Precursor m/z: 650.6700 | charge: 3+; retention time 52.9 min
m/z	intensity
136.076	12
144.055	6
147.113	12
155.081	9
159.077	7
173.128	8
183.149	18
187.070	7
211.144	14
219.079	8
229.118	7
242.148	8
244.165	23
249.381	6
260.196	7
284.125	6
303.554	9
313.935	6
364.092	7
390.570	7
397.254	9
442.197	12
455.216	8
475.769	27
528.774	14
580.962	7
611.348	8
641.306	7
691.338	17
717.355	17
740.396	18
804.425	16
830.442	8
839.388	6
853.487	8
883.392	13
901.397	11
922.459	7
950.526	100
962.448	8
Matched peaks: y1+ +K 147.11; y2+ +I 260.20; y3+ +H 397.25; y5+ +DV 611.35; y6+ +E 740.40; y8+ +PL 950.53; y8++ 475.77; b3+ +AGL 242.15; b10+ 901.40; b10-H2O+ 883.39; int(AS) 159.08; int(PL-CO) 183.15; int(DA) 187.07; int(PL) 211.14; int(PLED) 455.22; int(PLEDVH) 691.34
Candidate peptides:
#1 AGLQDASGNSVPLEDVHIK: 99%
Molecular formula: C83H136N24O30
Error: +1.4 ppm
From protein: Poly [ADP-ribose] polymerase (PARP4, A0AAA9SNH8)
Location: 612-630
Precursor neutral mass: 1948.988 Da
Order not fixed by the main ion series: A1-L3, Q4-S10, P12-L13, D15-V16

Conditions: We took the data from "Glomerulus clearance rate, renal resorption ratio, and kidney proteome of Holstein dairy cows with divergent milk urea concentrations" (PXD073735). Source species: Bos taurus. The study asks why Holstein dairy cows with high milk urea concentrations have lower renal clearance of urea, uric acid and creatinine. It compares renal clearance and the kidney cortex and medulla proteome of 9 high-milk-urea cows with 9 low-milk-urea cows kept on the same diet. Experimental condition: strain: German Holstein; material: kidney cortex and medulla; medium: total mixed ration, 15% crude protein. Digestion of the proteins employed trypsin. What were the spectra measured on? Q Exactive HF.